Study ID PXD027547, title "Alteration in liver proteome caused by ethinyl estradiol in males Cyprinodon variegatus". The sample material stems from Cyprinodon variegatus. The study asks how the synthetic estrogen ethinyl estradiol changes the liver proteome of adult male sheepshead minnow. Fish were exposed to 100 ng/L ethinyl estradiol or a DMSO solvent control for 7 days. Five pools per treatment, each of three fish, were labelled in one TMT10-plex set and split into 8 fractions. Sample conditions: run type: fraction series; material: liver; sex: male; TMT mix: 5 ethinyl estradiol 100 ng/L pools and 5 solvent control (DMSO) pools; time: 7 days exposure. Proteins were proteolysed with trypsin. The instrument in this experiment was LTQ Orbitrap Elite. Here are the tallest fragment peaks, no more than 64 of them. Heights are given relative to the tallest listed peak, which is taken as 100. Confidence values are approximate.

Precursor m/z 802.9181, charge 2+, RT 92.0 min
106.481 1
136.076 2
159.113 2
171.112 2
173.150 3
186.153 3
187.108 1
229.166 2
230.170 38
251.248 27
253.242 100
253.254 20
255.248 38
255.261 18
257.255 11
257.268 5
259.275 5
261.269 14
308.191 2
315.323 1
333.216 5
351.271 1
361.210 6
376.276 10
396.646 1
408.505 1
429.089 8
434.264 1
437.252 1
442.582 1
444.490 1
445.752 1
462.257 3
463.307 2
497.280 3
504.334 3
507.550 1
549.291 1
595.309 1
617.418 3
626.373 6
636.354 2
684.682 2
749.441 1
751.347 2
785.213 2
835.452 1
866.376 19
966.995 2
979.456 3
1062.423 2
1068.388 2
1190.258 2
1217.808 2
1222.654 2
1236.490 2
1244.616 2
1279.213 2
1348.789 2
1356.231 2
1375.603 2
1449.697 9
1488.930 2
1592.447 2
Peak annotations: 376.276 y1, 463.307 y2, 626.373 y3, 1244.616 y9, 361.210 b1, 462.257 b2, 549.291 b3, 751.347 b5, 866.376 b6, 979.456 b7, 333.216 a1, 434.264 a2, 136.076 Imm-Y, 230.170 intact tag
Proposed peptide: [TMT6plex]-MTSSDDIYSK[TMT6plex]
Estimated confidence: confident
Mass error: +2.9 ppm
Bonds covered: 8 of 9
Protein's organism: Cyprinodon variegatus
Observed mass: 1603.822 Da
Cleavage: one end was not made by the enzyme
Order not fixed by the main ion series: S4-D5